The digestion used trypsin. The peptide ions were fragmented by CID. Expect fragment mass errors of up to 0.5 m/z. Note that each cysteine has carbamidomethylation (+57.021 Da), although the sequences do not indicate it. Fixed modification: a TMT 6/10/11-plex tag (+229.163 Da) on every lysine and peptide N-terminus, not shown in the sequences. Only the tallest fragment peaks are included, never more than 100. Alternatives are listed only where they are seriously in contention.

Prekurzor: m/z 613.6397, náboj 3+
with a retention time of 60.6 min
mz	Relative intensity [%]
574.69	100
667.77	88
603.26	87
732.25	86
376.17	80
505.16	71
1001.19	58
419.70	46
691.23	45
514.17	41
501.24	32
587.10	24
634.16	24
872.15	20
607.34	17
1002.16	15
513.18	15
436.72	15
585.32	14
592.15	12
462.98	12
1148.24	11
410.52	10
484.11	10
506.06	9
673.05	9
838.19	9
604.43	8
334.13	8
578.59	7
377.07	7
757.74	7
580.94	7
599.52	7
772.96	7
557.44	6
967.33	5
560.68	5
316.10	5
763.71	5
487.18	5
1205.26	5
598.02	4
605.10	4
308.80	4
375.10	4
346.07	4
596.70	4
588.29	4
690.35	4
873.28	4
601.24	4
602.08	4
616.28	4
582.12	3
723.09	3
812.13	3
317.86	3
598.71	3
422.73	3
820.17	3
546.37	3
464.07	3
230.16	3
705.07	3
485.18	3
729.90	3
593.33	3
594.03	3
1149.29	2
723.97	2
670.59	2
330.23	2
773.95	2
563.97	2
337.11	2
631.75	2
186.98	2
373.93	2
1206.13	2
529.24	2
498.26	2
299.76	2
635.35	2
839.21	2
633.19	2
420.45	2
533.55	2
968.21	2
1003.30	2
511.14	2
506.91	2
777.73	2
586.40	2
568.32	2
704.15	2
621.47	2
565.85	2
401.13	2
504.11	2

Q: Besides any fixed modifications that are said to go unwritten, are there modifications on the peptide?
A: No reportable modification.

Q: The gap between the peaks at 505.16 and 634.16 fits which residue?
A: A residue mass of 129.04, that of glutamate (E), matches the observed gap of 129.00.

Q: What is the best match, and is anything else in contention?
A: {"GYCYVEFGEEK": "almost certain"}

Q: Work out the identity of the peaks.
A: 574.69 is b7 2+, 667.77 is b9 2+, 603.26 is b8 2+, 732.25 is b10 2+, 376.17 is y1, 505.16 is y2, 1001.19 is b6, 419.70 is y5 2+, 691.23 is y4, 501.24 is b6 2+, 634.16 is y3, 872.15 is b5, 1002.16 is b6 iso1, 436.72 is b5 2+, 592.15 is b3-H2O, 1148.24 is b7, 410.52 is y5-H2O 2+, 484.11 is y6 2+, 506.06 is y2 iso1, 673.05 is y4-H2O, 838.19 is y5, 377.07 is y1 iso1, 967.33 is y6, 487.18 is y2-H2O, 1205.26 is b8, 873.28 is b5 iso1, 593.33 is b3-H2O iso1, 1149.29 is b7 iso1, 1206.13 is b8 iso1, 635.35 is y3 iso1, 839.21 is y5 iso1, 968.21 is y6 iso1

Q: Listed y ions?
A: y1, y2, y3, y4, y5 and y6.

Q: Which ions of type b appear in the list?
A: b5, b6, b7, b8, b9 and b10.